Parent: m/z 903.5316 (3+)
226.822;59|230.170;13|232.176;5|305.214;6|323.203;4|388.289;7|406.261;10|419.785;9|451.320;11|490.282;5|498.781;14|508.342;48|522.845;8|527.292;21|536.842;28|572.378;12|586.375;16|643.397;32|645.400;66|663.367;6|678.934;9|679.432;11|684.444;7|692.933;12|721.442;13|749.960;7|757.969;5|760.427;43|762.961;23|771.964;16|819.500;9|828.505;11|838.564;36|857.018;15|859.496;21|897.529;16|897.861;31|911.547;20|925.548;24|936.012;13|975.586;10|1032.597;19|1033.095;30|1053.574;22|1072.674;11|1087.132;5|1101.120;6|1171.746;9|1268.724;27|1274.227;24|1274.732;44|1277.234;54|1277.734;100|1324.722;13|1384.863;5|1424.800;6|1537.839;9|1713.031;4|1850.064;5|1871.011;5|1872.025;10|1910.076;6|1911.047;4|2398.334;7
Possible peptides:
1) [+304.2071]-TK[+304.2071]PHVNVGTIGHVDHGK[+304.2071] (firm)
Mods: a TMTpro tag on the N-terminus, a TMTpro tag on K2 and a TMTpro tag on K17
Molecular formula: C102[13C]21H201N29[15N]6O32
Calculated monoisotopic mass: 2707.5704 Da
Explained intensity: 60%
Cleavages seen: 15 of 16
Residues whose order the peaks leave open: P3-H4
Interpreted peaks: 645.400 = y3, 508.342 = y2, 760.427 = y4, 838.564 = b2, 643.397 = b6²⁺, 897.861 = parent-NH3³⁺, 1033.095 = b14²⁺+i, 536.842 = b4²⁺, 925.548 = b12²⁺, 762.961 = b9-H2O²⁺, 1053.574 = y7, 859.496 = y5, 527.292 = y7²⁺, 1032.597 = b14²⁺, 586.375 = b5²⁺, 771.964 = b9²⁺, 897.529 = parent-H2O³⁺, 857.018 = b11²⁺, 498.781 = y6²⁺, 1324.722 = y10, 721.442 = b8²⁺, 936.012 = y15²⁺, 692.933 = b7²⁺, 451.320 = y1, 828.505 = b10²⁺, 1072.674 = b4, 406.261 = b1, 1872.025 = y15+i, 1537.839 = y12, 819.500 = b10-H2O²⁺, 419.785 = b2²⁺, 1171.746 = b5, 1101.120 = b15²⁺, 305.214 = intact tag, 1871.011 = y15, 1384.863 = b7, 323.203 = y3²⁺, 1713.031 = b11

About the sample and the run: The protease used was trypsin. Mass spectrometer used: Orbitrap Fusion Lumos.